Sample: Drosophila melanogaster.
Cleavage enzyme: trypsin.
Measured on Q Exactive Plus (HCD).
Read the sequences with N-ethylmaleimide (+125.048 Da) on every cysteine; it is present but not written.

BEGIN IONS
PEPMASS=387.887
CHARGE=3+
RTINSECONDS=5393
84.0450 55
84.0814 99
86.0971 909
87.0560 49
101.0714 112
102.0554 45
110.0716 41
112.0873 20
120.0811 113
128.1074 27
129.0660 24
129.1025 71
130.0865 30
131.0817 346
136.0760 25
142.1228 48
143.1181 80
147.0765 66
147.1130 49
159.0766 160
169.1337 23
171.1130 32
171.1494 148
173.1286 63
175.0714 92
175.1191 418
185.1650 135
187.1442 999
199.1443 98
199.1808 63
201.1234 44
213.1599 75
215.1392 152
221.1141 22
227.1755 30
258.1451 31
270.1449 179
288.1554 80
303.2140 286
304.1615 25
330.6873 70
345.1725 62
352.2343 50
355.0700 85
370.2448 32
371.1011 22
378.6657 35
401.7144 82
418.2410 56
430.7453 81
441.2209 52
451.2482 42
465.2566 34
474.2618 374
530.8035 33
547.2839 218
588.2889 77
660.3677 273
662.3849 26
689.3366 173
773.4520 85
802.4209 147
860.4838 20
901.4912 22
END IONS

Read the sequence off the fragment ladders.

The precursor ion at m/z 387.887 carries charge 3+, so its neutral mass is 1160.639 Da.

y ions: C-terminus first, starting mass water plus a proton (19.018):
y1 175.1191: +156.1013 = R
y2 303.2140: +128.0949 = K
y3 418.2410: +115.0270 = D
y4 547.2839: +129.0429 = E
y5 660.3677: +113.0838 = L/I
y6 773.4520: +113.0843 = L/I
y7 860.4838: +87.0318 = S
Subtract the last y ion from the whole peptide (MH+): 301.16 = a stretch of undetermined residues

From these steps alone: (301.16 Da)SLLEDKR. Leu and Ile weigh the same, so both are written L.

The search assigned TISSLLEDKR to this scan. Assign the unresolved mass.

TIS accounts for the 301.16 gap (calc. 301.164).
Its calculated mass is 1160.640 Da, and the precursor gives 1160.639.

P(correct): 99%
Fragment ions: 175.12 -> y1+, 303.21 -> y2+, 418.24 -> y3+, 547.28 -> y4+, 660.37 -> y5+, 330.69 -> y5++, 773.45 -> y6+, 860.48 -> y7+, 430.75 -> y7++, 474.26 -> y8++, 530.80 -> y9++, 215.14 -> b2+, 465.26 -> y8-H2O++, 187.14 -> a2+, 147.08 -> int(SS-CO), 173.13 -> int(IS-CO), 175.07 -> int(SS), 199.18 -> int(LL-CO), 201.12 -> int(IS), 227.18 -> int(LL), 270.14 -> int(ISS-H2O), 288.16 -> int(ISS), 84.05 -> immonium E-H2O, 84.08 -> immonium K-NH3, 86.10 -> immonium L/I, 102.06 -> immonium E, 112.09 -> immonium R-NH3
Likely co-fragmented peptide: SAVVITFHER (3+), giving 159.08 -> b2+, 258.15 -> b3+, 304.16 -> y2+, 441.22 -> y3+, 588.29 -> y4+, 689.34 -> y5+, 802.42 -> y6+, 901.49 -> y7+